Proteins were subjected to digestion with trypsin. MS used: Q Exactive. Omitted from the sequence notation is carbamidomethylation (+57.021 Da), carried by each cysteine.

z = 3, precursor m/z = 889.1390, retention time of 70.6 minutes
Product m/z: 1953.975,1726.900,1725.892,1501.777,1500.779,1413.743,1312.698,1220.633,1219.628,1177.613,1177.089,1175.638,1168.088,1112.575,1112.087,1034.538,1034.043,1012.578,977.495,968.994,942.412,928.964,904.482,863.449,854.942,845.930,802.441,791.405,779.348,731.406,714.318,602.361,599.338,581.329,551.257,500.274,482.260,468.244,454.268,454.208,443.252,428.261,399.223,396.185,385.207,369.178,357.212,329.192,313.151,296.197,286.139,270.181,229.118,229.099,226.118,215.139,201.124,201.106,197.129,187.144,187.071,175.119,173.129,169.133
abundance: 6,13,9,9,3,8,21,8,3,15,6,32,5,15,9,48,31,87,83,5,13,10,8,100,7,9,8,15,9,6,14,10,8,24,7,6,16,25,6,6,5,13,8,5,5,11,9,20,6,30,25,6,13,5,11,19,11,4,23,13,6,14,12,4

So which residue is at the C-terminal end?
Arginine, R.

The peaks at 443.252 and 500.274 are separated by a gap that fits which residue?
The gap amounts to 57.022; the matching residue is glycine (G) at residue mass 57.021.

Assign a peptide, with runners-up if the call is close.
LTVEGVLPMPQSTHYPLAEAATAIR
Estimated probability: 99%

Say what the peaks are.
mz,ion
173.13,internal TV-28
175.12,y1
187.07,internal EG
187.14,a2
197.13,b2-18
201.11,internal PM-28
201.12,internal TV
215.14,b2
226.12,internal PQ
229.10,internal PM
229.12,internal VE
270.18,internal GVL
286.14,internal VEG
296.20,b3-18
313.15,internal PQS
357.21,internal ATAI
385.21,internal VEGV
399.22,internal EGVL
443.25,b4
454.21,internal PMPQ
482.26,b5-18
500.27,b5
551.26,internal PQSTH
581.33,b6-18
599.34,b6
602.36,y6
714.32,internal PQSTHY
731.41,y7
802.44,y8
854.94,y16-17^2
863.45,y16^2
928.96,y17^2
977.50,y18^2
1012.58,y10
1034.04,y19^2
1034.54,y19^2+i
1112.09,y21^2
1112.58,y21^2+i
1168.09,y22-17^2
1175.64,y11
1312.70,y12
1413.74,y13
1500.78,y14
1725.89,y16
1726.90,y16+i
1953.98,y18

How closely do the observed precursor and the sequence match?
Error +0.2 ppm vs. calculated m/z 889.1388.